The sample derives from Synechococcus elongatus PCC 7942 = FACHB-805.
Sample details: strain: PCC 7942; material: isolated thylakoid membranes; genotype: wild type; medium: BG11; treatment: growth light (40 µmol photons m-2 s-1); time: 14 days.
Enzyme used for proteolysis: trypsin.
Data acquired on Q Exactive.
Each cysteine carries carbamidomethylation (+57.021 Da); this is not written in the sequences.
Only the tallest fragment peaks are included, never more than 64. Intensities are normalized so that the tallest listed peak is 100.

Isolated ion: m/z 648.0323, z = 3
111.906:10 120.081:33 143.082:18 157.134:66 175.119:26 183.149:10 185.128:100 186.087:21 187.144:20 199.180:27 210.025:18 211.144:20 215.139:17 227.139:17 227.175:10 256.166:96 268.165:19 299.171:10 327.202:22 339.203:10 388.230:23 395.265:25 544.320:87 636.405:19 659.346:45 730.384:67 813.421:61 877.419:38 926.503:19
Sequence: LAALATIANLLM[+15.9949]ADGVVNR
Probability correct: 0.90
Lower-ranked matches: none in contention
PTMs: oxidation on M12
Chemical formula: C84H148N24O26S
Explained intensity: 83%
Backbone bonds with an ion: 8 of 18
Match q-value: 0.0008
Measured neutral mass: 1941.075 Da
Residues whose order the peaks leave open: L1-A2, L4-L11, G15-V16, V17-N18
Assigned peaks:
143.082 AA internal
157.134 a2
175.119 y1
185.128 b2
186.087 AN internal
187.144 TI-CO internal
199.180 LL-CO internal
215.139 TI internal
227.175 LL internal
256.166 b3
299.171 IAN internal
327.202 AALA internal
388.230 y3
544.320 y5
636.405 b7-H2O
659.346 y6
730.384 y7
813.421 y8-CH4SO
877.419 y8
926.503 y9-CH4SO